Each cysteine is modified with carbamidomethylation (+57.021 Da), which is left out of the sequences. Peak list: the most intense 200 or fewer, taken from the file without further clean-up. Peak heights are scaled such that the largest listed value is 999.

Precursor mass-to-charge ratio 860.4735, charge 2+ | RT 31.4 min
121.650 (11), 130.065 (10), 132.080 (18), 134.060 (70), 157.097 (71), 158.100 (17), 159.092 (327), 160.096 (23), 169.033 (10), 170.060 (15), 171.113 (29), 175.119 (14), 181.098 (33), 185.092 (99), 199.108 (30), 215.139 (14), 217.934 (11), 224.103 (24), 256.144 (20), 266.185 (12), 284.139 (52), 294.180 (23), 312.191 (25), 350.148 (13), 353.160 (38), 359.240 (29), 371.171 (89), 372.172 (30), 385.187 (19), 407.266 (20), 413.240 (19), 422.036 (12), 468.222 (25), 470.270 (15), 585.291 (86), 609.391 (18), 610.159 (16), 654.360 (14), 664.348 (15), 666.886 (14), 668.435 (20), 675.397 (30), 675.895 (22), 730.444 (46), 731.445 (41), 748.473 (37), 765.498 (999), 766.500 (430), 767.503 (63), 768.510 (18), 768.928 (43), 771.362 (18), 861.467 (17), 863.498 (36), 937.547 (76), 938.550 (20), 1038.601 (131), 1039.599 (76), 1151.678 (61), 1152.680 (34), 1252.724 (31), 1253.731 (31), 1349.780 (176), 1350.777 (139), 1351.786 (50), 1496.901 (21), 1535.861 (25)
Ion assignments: y1 (175.119), y3 (359.240), y7 (765.498), y9 (937.547), y10 (1038.601), y11 (1151.678), y12 (1252.724), y13 (1349.780), y13^2 (675.397), y14 (1535.861), b2 (185.092), b3 (371.171), b4 (468.222), y7-NH3 (748.473), y8-NH3 (863.498), y13-NH3^2 (666.886), b3-H2O (353.160), b6-H2O (664.348), a2 (157.097), PT-CO internal (171.113), PT-H2O internal (181.098), PT internal (199.108), TL internal (215.139), PW-CO internal (256.144), PW internal (284.139), PTL-H2O internal (294.180), PTL internal (312.191), WPT internal (385.187), PPLV internal (407.266), PTLT internal (413.240), PTLTGD internal (585.291), imm(W) (159.092), a2 M+1 (158.100), imm(W) M+1 (160.096), b3 M+1 (372.172), y13^2 M+1 (675.895), y7 M+1 (766.500), y7 M+2 (767.503), y7 M+3 (768.510), y9 M+1 (938.550), y10 M+1 (1039.599), y11 M+1 (1152.680), y12 M+1 (1253.731), y13 M+1 (1350.777), y13 M+2 (1351.786)
Shortlist: {"SPWPTLTGDPPLVIAR": 0.99}
PTMs: none
Share of listed intensity explained: 88%
Bonds covered: 9 of 15
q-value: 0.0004
Observed mass: 1718.932 Da
Order taken from the database: S1-P2, G8-D9, P10-V13, I14-A15

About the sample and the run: Experimental condition: organism: Arabidopsis thaliana; strain: Columbia; material: native 2D gel piece of submerged culture medium; genotype: wild type; medium: B5 liquid medium with 1% sucrose; extract: in-gel Lys-C/trypsin digest. Proteolysis: trypsin. The instrument in this experiment was Q Exactive; ions were fragmented by HCD.